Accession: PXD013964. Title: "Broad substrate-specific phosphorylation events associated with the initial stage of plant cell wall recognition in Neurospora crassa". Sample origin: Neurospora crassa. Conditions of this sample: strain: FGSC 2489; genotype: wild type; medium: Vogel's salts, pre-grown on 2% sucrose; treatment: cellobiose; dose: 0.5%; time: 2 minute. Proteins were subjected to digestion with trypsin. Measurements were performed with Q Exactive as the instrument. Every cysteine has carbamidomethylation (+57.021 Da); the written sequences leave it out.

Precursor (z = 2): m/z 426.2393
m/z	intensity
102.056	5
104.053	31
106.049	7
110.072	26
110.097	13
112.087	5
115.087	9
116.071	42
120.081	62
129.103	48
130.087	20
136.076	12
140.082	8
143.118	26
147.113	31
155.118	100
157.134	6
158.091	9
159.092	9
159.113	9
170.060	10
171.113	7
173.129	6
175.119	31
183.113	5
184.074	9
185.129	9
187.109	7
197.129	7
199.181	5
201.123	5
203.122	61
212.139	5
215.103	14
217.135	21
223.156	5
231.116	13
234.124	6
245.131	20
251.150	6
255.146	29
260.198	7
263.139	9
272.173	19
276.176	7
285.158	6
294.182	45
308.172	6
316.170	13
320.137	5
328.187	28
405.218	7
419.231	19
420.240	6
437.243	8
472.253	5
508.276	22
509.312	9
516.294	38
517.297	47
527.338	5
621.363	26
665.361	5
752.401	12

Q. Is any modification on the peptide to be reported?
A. Yes (methylation on E5).

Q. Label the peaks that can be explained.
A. y1+ +K = 147.113, y2+ +F = 294.182, y3+ +E(me) = 437.243, y4+ +A = 508.276, y5+ +L = 621.363, y6+ +M = 752.401, b2+ +VM = 231.116, y1-H2O+ = 129.103, y1-NH3+ = 130.087, y3-H2O+ = 419.231, a2+ = 203.122, int. MLA = 316.170, int. LAE(me) = 328.187, Imm-M = 104.053, Imm-F = 120.081

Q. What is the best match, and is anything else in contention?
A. VMLAE(me)FK (confidence 0.90)

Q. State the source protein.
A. Uncharacterized protein (NCU07112, Q7S663), residues 395 to 401.

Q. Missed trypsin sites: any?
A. None present.